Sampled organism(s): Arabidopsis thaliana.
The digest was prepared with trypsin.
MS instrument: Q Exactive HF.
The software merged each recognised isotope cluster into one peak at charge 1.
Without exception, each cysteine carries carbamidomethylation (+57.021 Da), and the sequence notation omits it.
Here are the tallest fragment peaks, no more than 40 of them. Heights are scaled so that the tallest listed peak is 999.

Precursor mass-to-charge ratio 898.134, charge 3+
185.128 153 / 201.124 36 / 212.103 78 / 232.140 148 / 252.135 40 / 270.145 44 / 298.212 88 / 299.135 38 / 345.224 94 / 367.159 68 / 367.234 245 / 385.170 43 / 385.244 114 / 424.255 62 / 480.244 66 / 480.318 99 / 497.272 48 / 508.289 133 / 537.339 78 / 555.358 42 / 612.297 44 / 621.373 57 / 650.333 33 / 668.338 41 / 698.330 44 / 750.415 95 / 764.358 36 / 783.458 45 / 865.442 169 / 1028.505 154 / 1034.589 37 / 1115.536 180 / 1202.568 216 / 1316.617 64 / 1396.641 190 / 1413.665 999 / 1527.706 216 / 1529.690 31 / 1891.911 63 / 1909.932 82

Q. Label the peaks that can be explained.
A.
m/z 232.140: y2 +GR
m/z 345.224: y3 +I
m/z 508.289: y4 +Y
m/z 621.373: y5 +L
m/z 750.415: y6 +E
m/z 865.442: y7 +D
m/z 1028.505: y8 +Y
m/z 1115.536: y9 +S
m/z 1202.568: y10 +S
m/z 1316.617: y11 +N
m/z 1413.665: y12 +P
m/z 1527.706: y13 +N
m/z 764.358: y13²⁺
m/z 1909.932: y17
m/z 185.128: b2 +AL
m/z 298.212: b3 +L
m/z 385.244: b4 +S
m/z 783.458: b8
m/z 1396.641: y12-NH3
m/z 698.330: y12-H2O²⁺
m/z 1891.911: y17-H2O
m/z 367.234: b4-H2O
m/z 480.318: b5-H2O
m/z 537.339: b6-H2O
m/z 1034.589: b11-H2O
m/z 201.124: LS internal
m/z 212.103: NP internal
m/z 252.135: PAT-H2O internal
m/z 270.145: PAT internal
m/z 299.135: PNS internal
m/z 385.170: DPAT internal
m/z 497.272: PATIN internal

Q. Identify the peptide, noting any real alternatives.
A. ALLSIGIDPATINPNSSYDELYIGR - 99%

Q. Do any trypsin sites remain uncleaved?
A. The peptide contains none.